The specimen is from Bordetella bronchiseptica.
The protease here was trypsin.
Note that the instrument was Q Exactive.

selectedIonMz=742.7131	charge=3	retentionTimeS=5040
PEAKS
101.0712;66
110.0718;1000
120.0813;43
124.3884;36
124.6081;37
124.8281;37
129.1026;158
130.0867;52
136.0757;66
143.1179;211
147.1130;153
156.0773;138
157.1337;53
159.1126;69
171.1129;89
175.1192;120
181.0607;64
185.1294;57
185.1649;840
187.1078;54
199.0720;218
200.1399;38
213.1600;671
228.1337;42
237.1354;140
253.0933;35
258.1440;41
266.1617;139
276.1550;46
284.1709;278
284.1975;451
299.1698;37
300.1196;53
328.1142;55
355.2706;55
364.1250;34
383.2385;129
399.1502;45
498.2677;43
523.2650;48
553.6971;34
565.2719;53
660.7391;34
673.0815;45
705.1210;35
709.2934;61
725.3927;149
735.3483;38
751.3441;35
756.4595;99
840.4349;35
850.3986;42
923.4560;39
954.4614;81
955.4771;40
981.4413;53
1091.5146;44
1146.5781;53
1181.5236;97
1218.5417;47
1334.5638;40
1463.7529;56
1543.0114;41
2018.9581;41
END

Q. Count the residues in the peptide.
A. 21 residues long.

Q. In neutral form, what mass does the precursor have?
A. That works out to 2225.117 Da: (m/z − 1.00728) × 3.

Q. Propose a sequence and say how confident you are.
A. VIAVQDHTGTIHNDGGLDVHK
Estimated confidence: 0.99

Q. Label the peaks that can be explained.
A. Q immonium (101.0712); H immonium (110.0718); y1-H2O (129.1026); y1-NH3 (130.0867); internal AV-CO (143.1179); y1 (147.1130); internal IA-CO (157.1337); internal AV (171.1129); internal IA (185.1294); a2 (185.1649); internal VQ-CO (200.1399); b2 (213.1600); internal VQ (228.1337); internal VH (237.1354); internal DH (253.0933); y2-H2O (266.1617); y2 (284.1709); b3 (284.1975); internal AVQ (299.1698); y3 (383.2385); y4 (498.2677); y7 (725.3927); y8 (840.4349); y9 (954.4614); y10 (1091.5146); y14 (1463.7529)

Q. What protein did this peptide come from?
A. Glutamate dehydrogenase (gdhA, A0ABR4RHF3), residues 250 to 270.